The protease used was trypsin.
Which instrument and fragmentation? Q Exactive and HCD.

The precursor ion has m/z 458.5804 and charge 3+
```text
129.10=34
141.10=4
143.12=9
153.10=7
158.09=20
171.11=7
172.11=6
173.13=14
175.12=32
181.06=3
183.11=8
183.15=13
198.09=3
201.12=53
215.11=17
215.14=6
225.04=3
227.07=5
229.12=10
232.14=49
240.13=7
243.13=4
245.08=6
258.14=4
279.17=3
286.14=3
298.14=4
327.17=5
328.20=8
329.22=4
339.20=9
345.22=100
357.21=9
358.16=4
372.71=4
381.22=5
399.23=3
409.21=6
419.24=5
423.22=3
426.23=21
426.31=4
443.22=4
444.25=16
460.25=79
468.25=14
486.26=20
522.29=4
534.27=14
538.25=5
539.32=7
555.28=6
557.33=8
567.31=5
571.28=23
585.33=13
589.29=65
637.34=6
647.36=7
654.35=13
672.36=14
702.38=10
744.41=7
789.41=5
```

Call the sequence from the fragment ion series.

The precursor m/z of 458.5804 at charge 3+ translates to a neutral mass of 1372.719 Da.

y ions, from the C-terminus, starting at water plus a proton (19.018):
y1 175.12: +156.10 = R
y2 232.14: +57.02 = G
y3 345.22: +113.08 = L/I
y4 460.25: +115.03 = D
y5 589.29: +129.04 = E
y6 702.38: +113.09 = L/I
y7 789.41: +87.03 = S
Last y ion to MH+: 584.32 = residues not identified by this step

b ions read from the N-terminal end; the starting point is a proton (1.007):
b2 229.12: +228.11 = a mass that would fit D + L/I, or E + V, or M + P
b3 357.21: +128.09 = K
b4 486.26: +129.05 = E
b5 585.33: +99.07 = V
b6 672.36: +87.03 = S

Putting the steps together: [228.11 Da]KEVSLEDLGR. This is not a full sequence. Mass does not tell L from I, so L stands for either.

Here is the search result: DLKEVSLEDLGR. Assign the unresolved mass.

DL accounts for the 228.11 gap (calc. 228.111).
Whole peptide: calculated 1372.720 Da, measured 1372.719.

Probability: 99%
Fragment matches: 143.12 is internal LG-CO, 158.09 is y1-NH3, 171.11 is internal LG, 175.12 is y1, 201.12 is a2, 215.11 is y2-NH3, 215.14 is internal LE-CO, 227.07 is internal ED-H2O, 229.12 is b2, 232.14 is y2, 240.13 is internal KE-H2O, 243.13 is internal LE, 245.08 is internal ED, 258.14 is internal KE, 286.14 is internal DLG, 328.20 is y3-NH3, 329.22 is a3, 339.20 is b3-H2O, 345.22 is y3, 357.21 is b3, 358.16 is internal LED, 444.25 is internal KEVS, 460.25 is y4, 468.25 is b4-H2O, 486.26 is b4, 557.33 is a5, 567.31 is b5-H2O, 571.28 is y5-H2O, 585.33 is b5, 589.29 is y5, 654.35 is b6-H2O, 672.36 is b6, 702.38 is y6, 789.41 is y7